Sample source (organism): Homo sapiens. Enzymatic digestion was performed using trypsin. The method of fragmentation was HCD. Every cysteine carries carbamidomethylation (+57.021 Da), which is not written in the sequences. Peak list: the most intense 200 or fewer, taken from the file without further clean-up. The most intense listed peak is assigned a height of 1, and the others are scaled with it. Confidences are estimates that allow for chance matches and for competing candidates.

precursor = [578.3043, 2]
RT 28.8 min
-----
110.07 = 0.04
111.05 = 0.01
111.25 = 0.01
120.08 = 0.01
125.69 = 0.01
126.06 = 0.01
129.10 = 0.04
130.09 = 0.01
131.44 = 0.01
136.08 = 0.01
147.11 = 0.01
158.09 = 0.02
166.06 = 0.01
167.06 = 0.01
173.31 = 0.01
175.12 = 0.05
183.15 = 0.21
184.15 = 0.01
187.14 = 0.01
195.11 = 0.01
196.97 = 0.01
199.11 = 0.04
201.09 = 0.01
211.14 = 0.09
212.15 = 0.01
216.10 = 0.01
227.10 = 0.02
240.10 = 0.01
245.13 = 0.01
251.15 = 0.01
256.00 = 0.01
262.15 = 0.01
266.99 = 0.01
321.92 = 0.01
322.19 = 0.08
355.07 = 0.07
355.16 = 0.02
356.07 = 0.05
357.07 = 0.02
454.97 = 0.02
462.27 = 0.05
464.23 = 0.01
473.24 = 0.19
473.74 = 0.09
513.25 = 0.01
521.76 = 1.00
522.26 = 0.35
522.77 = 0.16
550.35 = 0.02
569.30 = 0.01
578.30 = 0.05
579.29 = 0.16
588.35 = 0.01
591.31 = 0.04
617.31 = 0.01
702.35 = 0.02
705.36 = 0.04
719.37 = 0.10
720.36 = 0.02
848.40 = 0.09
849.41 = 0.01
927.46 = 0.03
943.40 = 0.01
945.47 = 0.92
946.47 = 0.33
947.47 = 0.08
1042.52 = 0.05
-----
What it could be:
  LPPEQESLSR 0.99
Modified residues: none
Calculated monoisotopic mass: 1154.5932 Da
Precursor mass error: +0.8 ppm
Protein match: General transcription factor 3C polypeptide 2 (GTF3C2, Q8WUA4)
Position in protein: 69-78
Precursor neutral mass: 1154.594 Da
Stretches of unproven order: S7-L8
Labelled peaks:
175.12 → y(1)
262.15 → y(2)
462.27 → y(4)
591.31 → y(5)
719.37 → y(6)
848.40 → y(7)
945.47 → y(8)
473.24 → y(8)++
1042.52 → y(9)
521.76 → y(9)++
211.14 → b(2)
158.09 → y(1)-NH3
245.13 → y(2)-NH3
927.46 → y(8)-H2O
464.23 → y(8)-H2O++
513.25 → y(9)-NH3++
183.15 → a(2)
569.30 → precursor-H2O++
578.30 → precursor++
195.11 → internal PP
199.11 → internal PE-CO
227.10 → internal PE
355.16 → internal PEQ
184.15 → a(2) M+1
212.15 → b(2) M+1
473.74 → y(8)++ M+1
522.26 → y(9)++ M+1
522.77 → y(9)++ M+2
849.41 → y(7) M+1
946.47 → y(8) M+1
947.47 → y(8) M+2